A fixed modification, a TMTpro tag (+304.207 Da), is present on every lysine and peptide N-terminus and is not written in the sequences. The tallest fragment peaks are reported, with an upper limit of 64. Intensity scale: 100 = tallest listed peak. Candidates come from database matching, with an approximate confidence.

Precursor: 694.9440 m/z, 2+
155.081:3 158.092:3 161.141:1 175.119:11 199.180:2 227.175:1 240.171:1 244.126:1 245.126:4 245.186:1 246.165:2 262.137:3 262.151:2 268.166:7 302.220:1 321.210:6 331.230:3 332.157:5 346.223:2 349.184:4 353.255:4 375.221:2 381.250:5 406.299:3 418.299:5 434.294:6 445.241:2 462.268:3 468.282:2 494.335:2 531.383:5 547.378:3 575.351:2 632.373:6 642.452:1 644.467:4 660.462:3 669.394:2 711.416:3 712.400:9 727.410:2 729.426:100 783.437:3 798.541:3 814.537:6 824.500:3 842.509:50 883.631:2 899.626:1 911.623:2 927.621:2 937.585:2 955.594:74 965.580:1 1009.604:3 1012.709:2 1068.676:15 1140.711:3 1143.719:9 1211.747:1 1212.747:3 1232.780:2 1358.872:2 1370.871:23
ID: no peptide assigned
Measured neutral mass: 1387.873 Da

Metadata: Origin (species): Mus musculus. Sample details: strain: C57BL/6J; genotype: wild type; mixed in run: ages 6, 15, 24 and 30 months. Cleaved with trypsin. For these measurements the instrument was Orbitrap Fusion Lumos.